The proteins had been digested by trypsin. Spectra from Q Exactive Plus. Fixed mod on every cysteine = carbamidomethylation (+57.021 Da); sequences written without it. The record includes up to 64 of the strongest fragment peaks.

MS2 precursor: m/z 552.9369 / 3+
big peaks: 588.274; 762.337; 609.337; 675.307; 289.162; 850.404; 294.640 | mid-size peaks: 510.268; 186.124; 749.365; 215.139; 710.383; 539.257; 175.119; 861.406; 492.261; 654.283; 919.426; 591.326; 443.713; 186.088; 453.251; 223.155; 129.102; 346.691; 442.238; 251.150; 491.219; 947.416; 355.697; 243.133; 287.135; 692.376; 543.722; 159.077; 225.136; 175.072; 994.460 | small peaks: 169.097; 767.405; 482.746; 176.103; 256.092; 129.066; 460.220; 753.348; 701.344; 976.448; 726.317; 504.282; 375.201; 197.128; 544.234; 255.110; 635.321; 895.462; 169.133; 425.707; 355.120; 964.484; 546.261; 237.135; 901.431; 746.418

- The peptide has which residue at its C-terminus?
  Arginine [R].

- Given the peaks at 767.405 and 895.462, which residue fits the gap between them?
  The gap comes to 128.057. The residue that fits is glutamine (Q), residue mass 128.059.

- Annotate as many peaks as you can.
  y1: 175.12
y2: 289.16
y4: 491.22
y5: 588.27
y5++: 294.64
y6: 675.31
y7: 762.34
y9: 947.42
b2: 251.15
b5: 510.27
b6: 609.34
b7: 710.38
b7++: 355.70
b8: 767.41
b9: 895.46
b5-H2O: 492.26
b6-H2O: 591.33
b7-H2O: 692.38
b7-H2O++: 346.69
b8-H2O++: 375.20
b10-H2O: 964.48
b10-H2O++: 482.75
a2: 223.16
internal GT: 159.08
internal SS: 175.07
internal GQ: 186.09
internal TGQ: 287.14

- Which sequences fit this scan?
  HIGTTVTGQSSPSDNR
Probability correct: 0.99
Lower-ranked matches: none

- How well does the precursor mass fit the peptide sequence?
  m/z calculated: 552.9361. Resulting error: +1.5 ppm.

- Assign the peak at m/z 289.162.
  Peak at m/z 289.162, assigned y2: the last 2 residues (NR), charge 1+.

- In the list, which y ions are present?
  y1, y2, y4, y5, y6, y7 and y9.